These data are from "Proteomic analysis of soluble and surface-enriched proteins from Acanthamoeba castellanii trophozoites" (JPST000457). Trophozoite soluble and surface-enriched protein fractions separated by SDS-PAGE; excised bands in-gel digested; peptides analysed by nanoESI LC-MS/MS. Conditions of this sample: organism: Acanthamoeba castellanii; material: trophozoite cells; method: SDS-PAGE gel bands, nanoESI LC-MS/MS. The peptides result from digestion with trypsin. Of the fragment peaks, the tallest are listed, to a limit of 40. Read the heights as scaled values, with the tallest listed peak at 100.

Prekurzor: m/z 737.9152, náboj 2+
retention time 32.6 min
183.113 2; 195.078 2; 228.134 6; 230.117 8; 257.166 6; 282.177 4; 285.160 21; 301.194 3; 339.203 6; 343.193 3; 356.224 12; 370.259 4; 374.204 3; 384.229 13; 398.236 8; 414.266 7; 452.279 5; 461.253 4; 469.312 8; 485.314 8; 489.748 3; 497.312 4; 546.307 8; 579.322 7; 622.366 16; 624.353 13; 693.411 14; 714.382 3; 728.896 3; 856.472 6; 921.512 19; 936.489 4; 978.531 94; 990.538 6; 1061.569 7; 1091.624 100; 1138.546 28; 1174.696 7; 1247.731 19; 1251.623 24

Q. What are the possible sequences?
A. GAVGVLGDLAHALGPK
Conf.: 99%

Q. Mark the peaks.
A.
ion	m/z
y(3)	301.194
y(4)	414.266
y(5)	485.314
y(6)	622.366
y(7)	693.411
y(9)	921.512
y(9)²⁺	461.253
y(10)	978.531
y(11)	1091.624
y(11)²⁺	546.307
y(13)	1247.731
y(13)²⁺	624.353
b(3)	228.134
b(4)	285.160
b(5)	384.229
b(6)	497.312
b(11)	990.538
b(12)	1061.569
b(13)	1174.696
a(4)	257.166
a(5)	356.224
a(6)	469.312
precursor-H2O²⁺	728.896
ALGP internal	339.203

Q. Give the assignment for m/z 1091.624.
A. The m/z 1091.624 peak is y(11), meaning the last 11 residues (LGDLAHALGPK), charge 1+.

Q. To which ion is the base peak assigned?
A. The ion observed at m/z 1091.624 is y(11). It represents the last 11 residues (LGDLAHALGPK), charge 1+.

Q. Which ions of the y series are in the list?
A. y3, y4, y5, y6, y7, y9, y10, y11 and y13.